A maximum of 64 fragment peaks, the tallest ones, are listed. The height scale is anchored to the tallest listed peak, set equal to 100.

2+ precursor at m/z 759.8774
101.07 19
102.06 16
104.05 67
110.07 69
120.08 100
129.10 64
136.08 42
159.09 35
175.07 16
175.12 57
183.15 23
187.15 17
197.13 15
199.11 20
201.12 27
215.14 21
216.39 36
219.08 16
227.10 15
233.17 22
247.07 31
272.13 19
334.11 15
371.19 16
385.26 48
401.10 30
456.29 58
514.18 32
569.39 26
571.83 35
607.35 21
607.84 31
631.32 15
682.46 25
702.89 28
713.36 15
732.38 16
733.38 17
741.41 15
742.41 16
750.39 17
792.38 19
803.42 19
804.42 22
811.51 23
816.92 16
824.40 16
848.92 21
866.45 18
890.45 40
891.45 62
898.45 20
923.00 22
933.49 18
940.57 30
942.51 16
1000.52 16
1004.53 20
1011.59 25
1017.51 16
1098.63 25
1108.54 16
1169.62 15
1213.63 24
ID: SSMDSAEELLAPLR, probability 0.99
Modifications: none | Calculated mass: 1517.7396 Da | Share of listed intensity explained: 23% | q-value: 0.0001 | Residues whose order the peaks leave open: A6-E7, P12-L13
Matched peaks: 102.06 = E immonium, 104.05 = M immonium, 175.07 = b2, 175.12 = y1, 334.11 = internal SMD, 385.26 = y3, 456.29 = y4, 682.46 = y6, 811.51 = y7, 1011.59 = y9, 1098.63 = y10, 1213.63 = y11

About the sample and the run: Sample from Mus musculus. The digest was prepared with trypsin. Spectra were recorded on Q Exactive HF-X using HCD fragmentation.